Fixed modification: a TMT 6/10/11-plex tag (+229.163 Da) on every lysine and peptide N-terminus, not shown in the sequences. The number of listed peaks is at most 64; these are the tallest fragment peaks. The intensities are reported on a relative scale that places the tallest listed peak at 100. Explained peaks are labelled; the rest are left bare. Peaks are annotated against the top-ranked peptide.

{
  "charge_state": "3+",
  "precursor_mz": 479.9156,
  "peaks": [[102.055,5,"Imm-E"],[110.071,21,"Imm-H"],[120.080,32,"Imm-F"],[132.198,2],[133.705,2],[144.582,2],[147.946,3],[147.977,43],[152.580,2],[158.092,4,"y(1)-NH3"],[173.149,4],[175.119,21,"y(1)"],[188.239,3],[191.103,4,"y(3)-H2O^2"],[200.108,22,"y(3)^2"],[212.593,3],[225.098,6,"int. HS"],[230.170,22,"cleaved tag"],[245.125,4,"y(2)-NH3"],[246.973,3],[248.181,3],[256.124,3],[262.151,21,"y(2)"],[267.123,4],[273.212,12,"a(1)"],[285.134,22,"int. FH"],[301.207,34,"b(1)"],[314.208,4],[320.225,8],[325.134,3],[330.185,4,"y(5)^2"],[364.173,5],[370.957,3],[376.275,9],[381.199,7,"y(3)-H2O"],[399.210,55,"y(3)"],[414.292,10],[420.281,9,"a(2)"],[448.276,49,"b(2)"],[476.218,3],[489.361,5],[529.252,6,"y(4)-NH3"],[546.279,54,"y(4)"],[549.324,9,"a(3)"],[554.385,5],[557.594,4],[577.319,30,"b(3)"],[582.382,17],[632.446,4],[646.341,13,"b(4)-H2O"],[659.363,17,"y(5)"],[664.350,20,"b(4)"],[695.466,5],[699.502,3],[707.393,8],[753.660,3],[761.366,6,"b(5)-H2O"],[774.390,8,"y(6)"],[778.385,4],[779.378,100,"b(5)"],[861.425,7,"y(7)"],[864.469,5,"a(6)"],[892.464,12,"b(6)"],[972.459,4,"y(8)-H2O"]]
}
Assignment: AFESDLFHSR
ID confidence: 0.99
Other candidates: none in contention
PTMs: only the fixed ones | Chemical formula: C62[13C]4H97N16[15N]O19 | Calculated mass: 1436.7251 Da | Share of listed intensity explained: 78% | Bond coverage: 9 of 9 | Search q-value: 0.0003 | Source protein: TRAF-type zinc finger domain-containing protein 1 (TRAFD1, A0A8I3P7C2) | Location: 188-197 | Neutral mass: 1436.725 Da | Stretches of unproven order: none

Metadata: Organism(s): Canis lupus familiaris. APEX2 biotin-phenol labelling, SP3 digestion with trypsin, TMT10plex labelling, high-pH fractionation into 6 fractions, nanoLC on Orbitrap Fusion Lumos, data-dependent acquisition. Digestion protease: trypsin. Spectrometer: Orbitrap Fusion Lumos.